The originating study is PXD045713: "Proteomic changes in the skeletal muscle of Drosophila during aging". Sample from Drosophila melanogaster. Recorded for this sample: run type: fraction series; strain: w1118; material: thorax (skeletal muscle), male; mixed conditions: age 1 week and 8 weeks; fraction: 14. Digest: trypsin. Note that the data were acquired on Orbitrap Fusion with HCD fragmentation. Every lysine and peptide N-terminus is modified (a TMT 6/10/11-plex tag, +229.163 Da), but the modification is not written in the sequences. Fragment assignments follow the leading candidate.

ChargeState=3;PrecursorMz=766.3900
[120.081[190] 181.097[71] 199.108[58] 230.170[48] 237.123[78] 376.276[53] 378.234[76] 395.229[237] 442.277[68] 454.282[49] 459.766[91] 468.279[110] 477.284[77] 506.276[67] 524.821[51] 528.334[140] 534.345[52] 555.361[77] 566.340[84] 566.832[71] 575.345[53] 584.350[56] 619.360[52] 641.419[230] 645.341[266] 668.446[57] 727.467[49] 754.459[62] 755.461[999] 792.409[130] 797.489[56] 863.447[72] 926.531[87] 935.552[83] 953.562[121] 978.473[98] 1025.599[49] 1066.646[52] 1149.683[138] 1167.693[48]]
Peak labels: {"506.276": "y4", "619.360": "y5 +I", "645.341": "b4", "792.409": "b5 +F", "863.447": "b6 +A", "978.473": "b7 +D", "442.277": "y4-CH4SO", "555.361": "y5-CH4SO", "668.446": "y6-CH4SO", "797.489": "y7-CH4SO", "926.531": "y8-CH4SO", "1025.599": "y9-CH4SO", "120.081": "immonium F", "230.170": "cleaved tag"}
Interpretation: AETNFADTEVEELIAM(ox)LR
How sure: 90%
Other possibilities: none in contention
Modified residues: oxidation on M16; Error: +1.0 ppm; Share of listed intensity explained: 29%; Bond coverage: 6 of 17; Measured neutral mass: 2296.148 Da